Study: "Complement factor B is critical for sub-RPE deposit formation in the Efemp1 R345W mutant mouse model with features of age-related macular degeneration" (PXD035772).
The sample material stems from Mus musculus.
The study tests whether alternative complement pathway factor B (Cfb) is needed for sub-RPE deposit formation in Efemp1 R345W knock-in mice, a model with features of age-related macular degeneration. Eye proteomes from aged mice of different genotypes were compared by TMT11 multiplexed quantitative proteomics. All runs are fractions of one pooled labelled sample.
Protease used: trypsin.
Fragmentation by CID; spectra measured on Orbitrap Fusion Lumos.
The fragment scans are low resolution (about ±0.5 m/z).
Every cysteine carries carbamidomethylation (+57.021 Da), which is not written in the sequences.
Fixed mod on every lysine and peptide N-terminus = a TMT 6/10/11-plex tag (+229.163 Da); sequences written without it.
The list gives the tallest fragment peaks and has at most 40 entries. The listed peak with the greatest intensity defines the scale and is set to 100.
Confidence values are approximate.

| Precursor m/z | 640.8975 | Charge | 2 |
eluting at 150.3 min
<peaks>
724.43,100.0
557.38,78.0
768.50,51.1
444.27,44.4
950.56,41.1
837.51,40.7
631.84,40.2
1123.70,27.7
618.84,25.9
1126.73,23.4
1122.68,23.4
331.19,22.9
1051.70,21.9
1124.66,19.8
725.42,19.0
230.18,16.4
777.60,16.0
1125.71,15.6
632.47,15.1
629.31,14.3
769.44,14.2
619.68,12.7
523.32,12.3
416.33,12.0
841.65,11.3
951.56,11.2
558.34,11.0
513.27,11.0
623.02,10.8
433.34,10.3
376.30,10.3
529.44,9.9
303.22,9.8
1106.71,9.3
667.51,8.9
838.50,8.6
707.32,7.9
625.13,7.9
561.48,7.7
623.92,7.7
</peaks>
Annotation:
513.27  y5
724.43  y7
837.51  y8
950.56  y9
331.19  b1
444.27  b2
557.38  b3
768.50  b5
1106.71  b9
707.32  y7-NH3
529.44  a3
303.22  y3 or a1
416.33  a2 or y4
631.84  parent-H2O++
558.34  b3 M+1
725.42  y7 M+1
769.44  b5 M+1
838.50  y8 M+1
951.56  y9 M+1
First choice: TIIPNPLAGR [confident, 99%]
PTMs: only the fixed ones
Molecular formula: C55[13C]4H102N15[15N]O15
Matched intensity: 63%
Backbone bonds with an ion: 5 of 9
Protein: Histidine-rich calcium-binding protein (Hrc, Q9WVE4)
Protein's organism: Mus musculus
Cleavage: one end was not made by the enzyme
Residues the ladder does not order: P4-N5, P6-G9